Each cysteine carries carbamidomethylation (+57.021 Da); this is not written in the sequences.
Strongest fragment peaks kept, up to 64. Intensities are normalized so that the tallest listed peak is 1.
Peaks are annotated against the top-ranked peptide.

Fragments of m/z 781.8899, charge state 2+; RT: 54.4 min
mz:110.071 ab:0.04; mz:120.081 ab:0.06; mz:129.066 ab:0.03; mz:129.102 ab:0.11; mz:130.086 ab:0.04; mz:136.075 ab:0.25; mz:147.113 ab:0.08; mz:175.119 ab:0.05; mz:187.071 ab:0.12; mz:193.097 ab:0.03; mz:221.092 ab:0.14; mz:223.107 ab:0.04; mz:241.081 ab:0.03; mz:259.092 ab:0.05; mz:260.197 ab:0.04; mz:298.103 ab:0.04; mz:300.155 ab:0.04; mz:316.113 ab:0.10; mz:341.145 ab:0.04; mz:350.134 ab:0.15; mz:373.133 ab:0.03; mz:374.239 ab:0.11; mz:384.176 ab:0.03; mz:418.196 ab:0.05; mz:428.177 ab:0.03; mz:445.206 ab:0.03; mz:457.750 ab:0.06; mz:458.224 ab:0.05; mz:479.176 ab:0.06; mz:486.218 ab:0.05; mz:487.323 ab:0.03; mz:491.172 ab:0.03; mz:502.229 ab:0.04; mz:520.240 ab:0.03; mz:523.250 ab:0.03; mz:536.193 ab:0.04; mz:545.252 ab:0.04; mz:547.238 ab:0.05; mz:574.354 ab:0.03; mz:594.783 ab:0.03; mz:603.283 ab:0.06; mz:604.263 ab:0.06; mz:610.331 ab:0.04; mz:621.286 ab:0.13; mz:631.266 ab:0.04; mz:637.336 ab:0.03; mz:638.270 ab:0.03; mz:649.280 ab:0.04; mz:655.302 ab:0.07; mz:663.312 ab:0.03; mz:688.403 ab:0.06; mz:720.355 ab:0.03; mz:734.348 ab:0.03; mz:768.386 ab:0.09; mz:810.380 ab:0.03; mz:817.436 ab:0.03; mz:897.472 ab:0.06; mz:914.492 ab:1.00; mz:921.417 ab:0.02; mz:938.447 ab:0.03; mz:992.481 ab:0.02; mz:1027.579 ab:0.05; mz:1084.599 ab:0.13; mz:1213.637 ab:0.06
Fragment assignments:
- y(1) +K, 147.113
- y(2) +I, 260.197
- y(3) +N, 374.239
- y(4) +I, 487.323
- y(5) +S, 574.354
- y(6) +N, 688.403
- y(7) +E, 817.436
- y(8) +P, 914.492
- y(8)++, 457.750
- y(9) +L, 1027.579
- y(10) +G, 1084.599
- y(11) +E, 1213.637
- b(2) +YG, 221.092
- b(3) +E, 350.134
- b(4) +E, 479.176
- b(5) +G, 536.193
- b(6) +L, 649.280
- y(1)-H2O, 129.102
- y(1)-NH3, 130.086
- y(8)-NH3, 897.472
- b(6)-H2O, 631.266
- a(2), 193.097
- a(6), 621.286
- int. GE, 187.071
- int. EE-H2O, 241.081
- int. EE, 259.092
- int. GEE-H2O, 298.103
- int. EGL, 300.155
- int. GEE, 316.113
- int. PEN, 341.145
- int. GEEG, 373.133
- int. PENS, 428.177
- int. PENSIN, 655.302
- immonium Y, 136.075
Best hit: YGEEGLPENSINIK
Confidence: 99%
PTMs: none; Calculated mass: 1561.7624 Da; Share of listed intensity explained: 74%; Bond coverage: 12 of 13; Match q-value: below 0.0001; Observed mass: 1561.765 Da; Order not fixed by the main ion series: Y1-G2

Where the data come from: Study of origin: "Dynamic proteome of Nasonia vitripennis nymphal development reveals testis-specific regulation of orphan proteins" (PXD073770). Material from Nasonia vitripennis was analysed. Digested with trypsin. The data come from Q Exactive HF.